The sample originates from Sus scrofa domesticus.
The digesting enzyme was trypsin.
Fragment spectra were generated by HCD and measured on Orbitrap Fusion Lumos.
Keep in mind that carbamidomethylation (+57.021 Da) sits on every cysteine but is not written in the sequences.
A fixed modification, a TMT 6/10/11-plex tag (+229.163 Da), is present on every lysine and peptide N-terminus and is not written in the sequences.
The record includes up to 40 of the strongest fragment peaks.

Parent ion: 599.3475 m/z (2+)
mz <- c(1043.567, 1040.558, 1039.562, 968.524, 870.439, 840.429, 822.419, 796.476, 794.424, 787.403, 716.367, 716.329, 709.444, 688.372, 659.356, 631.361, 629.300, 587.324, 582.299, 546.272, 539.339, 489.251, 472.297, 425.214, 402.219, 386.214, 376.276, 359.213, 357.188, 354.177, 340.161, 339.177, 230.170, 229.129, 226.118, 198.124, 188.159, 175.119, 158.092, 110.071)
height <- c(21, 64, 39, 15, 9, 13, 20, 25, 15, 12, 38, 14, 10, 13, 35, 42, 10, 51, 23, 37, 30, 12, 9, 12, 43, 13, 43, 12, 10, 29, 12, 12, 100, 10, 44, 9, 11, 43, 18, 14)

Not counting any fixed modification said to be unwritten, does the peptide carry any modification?
No modification to report.

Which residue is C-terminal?
K, that is, lysine.

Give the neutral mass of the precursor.
(m/z − 1.00728) × 2 = 1196.680 Da.

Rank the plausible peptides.
GDSGLYK
Certainty: 99%

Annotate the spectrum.
230.170 = cleaved tag; 402.219 = b2; 376.276 = y1; 631.361 = a5; 546.272 = b4; 659.356 = b5; 539.339 = y2; 796.476 = y5; 822.419 = b6; 794.424 = a6; 489.251 = b3; 709.444 = y4

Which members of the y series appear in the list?
y1, y2, y4 and y5.

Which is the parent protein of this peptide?
Polymeric immunoglobulin receptor (Q9N2H7), residues 103 to 109 (shared; other genes: 2).

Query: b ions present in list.
b2, b3, b4, b5 and b6.